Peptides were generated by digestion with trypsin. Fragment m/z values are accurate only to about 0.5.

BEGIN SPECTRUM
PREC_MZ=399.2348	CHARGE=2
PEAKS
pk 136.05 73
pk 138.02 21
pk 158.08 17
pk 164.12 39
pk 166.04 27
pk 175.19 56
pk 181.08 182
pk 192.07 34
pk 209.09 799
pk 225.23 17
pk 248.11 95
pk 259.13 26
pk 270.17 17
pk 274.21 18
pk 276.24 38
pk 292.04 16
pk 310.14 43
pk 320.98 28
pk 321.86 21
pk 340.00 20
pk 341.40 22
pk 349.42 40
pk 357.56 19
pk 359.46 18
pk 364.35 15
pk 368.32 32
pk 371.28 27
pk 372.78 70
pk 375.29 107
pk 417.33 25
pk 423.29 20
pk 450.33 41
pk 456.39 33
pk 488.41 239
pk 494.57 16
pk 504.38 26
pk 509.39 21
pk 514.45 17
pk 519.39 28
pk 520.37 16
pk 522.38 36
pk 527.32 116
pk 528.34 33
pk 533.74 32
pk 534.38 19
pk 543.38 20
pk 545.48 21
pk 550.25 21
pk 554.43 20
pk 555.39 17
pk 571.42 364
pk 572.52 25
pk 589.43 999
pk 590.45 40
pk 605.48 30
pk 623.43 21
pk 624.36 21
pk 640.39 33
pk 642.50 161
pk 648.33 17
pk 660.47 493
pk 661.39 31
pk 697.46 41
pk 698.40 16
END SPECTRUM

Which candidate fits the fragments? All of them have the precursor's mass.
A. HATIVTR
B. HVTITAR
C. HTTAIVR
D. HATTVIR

Best fit: A
The counts of b and y ions that match are 11 for A, 4 for B, 5 for C and 7 for D.

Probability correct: 99%
Fragment ions: 175.19 (y1), 181.08 (a2), 209.09 (b2), 276.24 (y2), 310.14 (b3), 375.29 (y3), 423.29 (b4), 488.41 (y4), 504.38 (b5-H2O), 522.38 (b5), 571.42 (y5-H2O), 572.52 (y5-H2O isotope), 589.43 (y5), 590.45 (y5 isotope), 605.48 (b6-H2O), 623.43 (b6), 642.50 (y6-H2O), 660.47 (y6), 661.39 (y6 isotope)